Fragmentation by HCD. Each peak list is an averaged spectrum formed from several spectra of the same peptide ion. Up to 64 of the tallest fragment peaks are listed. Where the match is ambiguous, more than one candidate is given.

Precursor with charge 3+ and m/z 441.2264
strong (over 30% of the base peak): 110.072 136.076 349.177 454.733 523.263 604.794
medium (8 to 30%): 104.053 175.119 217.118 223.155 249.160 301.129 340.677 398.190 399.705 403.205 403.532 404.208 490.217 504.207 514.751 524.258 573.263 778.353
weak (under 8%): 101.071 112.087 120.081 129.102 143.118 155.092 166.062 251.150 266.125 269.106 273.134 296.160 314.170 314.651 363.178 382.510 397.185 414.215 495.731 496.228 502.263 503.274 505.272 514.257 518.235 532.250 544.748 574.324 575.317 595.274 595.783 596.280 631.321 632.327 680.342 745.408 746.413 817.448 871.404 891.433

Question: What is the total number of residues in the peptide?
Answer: The peptide is 10 residues long.

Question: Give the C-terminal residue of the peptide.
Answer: The residue is arginine (R).

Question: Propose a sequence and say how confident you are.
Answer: IYHIDRGYER [99%]

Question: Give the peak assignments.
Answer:
175.119: y1
680.342: y5
340.677: y5 2+
398.190: y6 2+
454.733: y7 2+
523.263: y8 2+
349.177: y8 3+
604.794: y9 2+
403.532: y9 3+
414.215: b3
778.353: y6-NH3
891.433: y7-NH3
514.257: y8-H2O 2+
514.751: y8-NH3 2+
595.783: y9-H2O 2+
596.280: y9-NH3 2+
249.160: a2
223.155: internal-HI-CO
251.150: internal-HI
273.134: internal-YH-CO
301.129: internal-YH
110.072: immonium H
112.087: immonium R-NH3
136.076: immonium Y